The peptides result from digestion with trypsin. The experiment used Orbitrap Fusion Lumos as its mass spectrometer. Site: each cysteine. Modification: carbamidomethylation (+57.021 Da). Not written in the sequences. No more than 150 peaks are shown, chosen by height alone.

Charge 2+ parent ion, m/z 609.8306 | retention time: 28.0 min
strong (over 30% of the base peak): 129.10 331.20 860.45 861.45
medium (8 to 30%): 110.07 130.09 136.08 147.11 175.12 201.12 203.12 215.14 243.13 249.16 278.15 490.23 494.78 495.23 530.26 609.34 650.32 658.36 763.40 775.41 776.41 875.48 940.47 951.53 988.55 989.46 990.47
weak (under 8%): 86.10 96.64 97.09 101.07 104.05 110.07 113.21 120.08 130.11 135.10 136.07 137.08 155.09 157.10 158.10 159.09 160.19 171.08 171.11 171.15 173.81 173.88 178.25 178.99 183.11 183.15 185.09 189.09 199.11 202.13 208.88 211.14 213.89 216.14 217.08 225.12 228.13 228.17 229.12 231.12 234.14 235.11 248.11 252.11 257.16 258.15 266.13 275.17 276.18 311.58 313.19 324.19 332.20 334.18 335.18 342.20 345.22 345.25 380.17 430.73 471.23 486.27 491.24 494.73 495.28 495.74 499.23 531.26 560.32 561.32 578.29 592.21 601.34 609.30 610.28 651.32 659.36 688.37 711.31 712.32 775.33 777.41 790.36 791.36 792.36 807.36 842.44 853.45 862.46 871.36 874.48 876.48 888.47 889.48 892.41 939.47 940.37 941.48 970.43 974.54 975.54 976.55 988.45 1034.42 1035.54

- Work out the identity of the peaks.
  860.45 y8, 129.10 y1-H2O, 331.20 y3, 861.45 y8 isotope, 530.26 internal-PIGFD, 203.12 a2, 147.11 y1, 494.78 y9++, 650.32 y6, 763.40 y7, 130.09 y1-NH3, 988.55 y9, 842.44 y8-H2O, 495.28 y9++ isotope, 86.10 Imm-L/I, 888.47 b8, 430.73 y8++, 120.08 Imm-F, 231.12 b2, 130.11 y1-H2O isotope, 486.27 y9-NH3++, 862.46 y8 2nd isotope, 651.32 y6 isotope, 332.20 y3 isotope, 531.26 internal-PIGFD isotope, 234.14 y2, 313.19 y3-H2O, 104.05 Imm-M, 889.48 b8 isotope, 276.18 b5-H2O++

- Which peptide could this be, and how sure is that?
  MVKPIGFDPSK
Confidence in the match: 0.99
Probable second peptide in the scan: EIVVSQSGIQR (2+), giving 175.12 y1, 243.13 b2, 342.20 b3, 560.32 y5, 688.37 y6, 775.41 y7, 874.48 y8